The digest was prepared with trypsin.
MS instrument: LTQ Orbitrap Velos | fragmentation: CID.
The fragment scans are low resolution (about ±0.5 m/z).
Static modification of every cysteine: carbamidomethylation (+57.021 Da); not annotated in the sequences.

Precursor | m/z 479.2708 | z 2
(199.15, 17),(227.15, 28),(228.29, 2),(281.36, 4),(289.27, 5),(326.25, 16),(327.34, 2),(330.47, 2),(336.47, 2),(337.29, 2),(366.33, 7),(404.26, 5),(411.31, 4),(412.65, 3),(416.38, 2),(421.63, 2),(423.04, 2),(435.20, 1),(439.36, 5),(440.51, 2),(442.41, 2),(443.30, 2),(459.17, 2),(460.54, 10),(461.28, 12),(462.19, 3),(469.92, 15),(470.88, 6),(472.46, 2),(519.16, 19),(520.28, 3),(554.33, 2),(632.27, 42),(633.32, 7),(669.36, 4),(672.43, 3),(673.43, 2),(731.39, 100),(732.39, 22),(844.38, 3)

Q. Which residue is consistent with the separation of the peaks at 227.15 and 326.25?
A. The interval measures 99.10 and matches valine (V), residue mass 99.07.

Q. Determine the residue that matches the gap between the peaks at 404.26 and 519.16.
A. The residue mass of aspartate (D) is 115.03, which matches the gap of 114.90.

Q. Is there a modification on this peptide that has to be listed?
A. No, nothing to report.

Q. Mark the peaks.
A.
289.27 y2 +NR
404.26 y3 +D
519.16 y4 +D
632.27 y5 +I
731.39 y6 +V
366.33 y6++
844.38 y7 +L
227.15 b2 +IL
326.25 b3 +V
439.36 b4 +I
554.33 b5 +D
669.36 b6 +D
199.15 a2
411.31 a4
440.51 b4 isotope
520.28 y4 isotope
633.32 y5 isotope
732.39 y6 isotope

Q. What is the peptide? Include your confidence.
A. ILVIDDNR [0.99]

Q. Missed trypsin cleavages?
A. None present.

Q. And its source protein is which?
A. Uncharacterized protein BB0570 (BB0570, Q0MYS3), residues 5 to 12.

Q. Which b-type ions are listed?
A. b2, b3, b4, b5 and b6.